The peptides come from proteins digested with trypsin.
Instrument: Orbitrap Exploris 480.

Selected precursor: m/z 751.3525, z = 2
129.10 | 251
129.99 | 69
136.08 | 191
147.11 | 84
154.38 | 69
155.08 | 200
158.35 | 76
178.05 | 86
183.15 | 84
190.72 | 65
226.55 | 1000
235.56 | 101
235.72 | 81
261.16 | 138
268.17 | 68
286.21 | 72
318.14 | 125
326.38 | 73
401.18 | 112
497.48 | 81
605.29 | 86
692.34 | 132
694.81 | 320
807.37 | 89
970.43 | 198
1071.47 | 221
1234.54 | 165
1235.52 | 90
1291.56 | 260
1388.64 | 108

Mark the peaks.
147.11 y1, 261.16 y2, 605.29 y5, 692.34 y6, 807.37 y7, 970.43 y8, 1071.47 y9, 1234.54 y10, 1291.56 y11, 694.81 y12²⁺, 268.17 b3, 129.10 y1-H2O, 183.15 a2, 155.08 internal PG, 318.14 internal PGY, 136.08 Imm-Y

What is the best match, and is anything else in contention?
IPGYTYDSTGWNK
Posterior probability: 0.99
Close rivals: none close

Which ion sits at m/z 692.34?
At m/z 692.34: y6, corresponding to the last 6 residues (STGWNK), charge 1+.

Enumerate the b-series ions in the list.
b3.

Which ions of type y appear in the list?
y1, y2, y5, y6, y7, y8, y9, y10, y11 and y12.